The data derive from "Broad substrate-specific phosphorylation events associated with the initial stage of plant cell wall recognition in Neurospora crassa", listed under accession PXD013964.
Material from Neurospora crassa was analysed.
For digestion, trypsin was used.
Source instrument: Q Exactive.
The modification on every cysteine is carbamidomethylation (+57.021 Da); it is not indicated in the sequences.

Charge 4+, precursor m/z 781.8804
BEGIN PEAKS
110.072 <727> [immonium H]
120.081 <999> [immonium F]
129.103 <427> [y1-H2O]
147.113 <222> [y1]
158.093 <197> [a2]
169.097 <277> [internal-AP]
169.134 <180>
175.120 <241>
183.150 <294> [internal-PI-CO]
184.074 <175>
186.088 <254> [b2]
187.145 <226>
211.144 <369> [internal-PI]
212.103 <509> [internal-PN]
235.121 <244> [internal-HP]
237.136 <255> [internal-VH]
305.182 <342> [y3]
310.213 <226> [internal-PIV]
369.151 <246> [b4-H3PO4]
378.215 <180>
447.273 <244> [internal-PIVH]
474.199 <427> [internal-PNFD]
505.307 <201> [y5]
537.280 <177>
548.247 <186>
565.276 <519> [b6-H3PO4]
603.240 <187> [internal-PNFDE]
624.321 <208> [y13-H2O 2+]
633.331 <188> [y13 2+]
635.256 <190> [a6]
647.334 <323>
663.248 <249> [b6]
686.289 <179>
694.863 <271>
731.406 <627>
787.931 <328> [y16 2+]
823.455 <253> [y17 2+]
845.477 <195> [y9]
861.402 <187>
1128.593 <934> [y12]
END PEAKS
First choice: NANS[Phospho]PVPNFDETIAPIVHPADSGPVSIGTK (fairly confident)
PTMs: phosphorylation on S4
Formula: C134H211N36O48P
Calculated mass: 3123.4914 Da
Mass error: +0.3 ppm
Share of listed intensity explained: 77%
Cleavages seen: 10 of 29
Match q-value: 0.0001
Organism: Neurospora crassa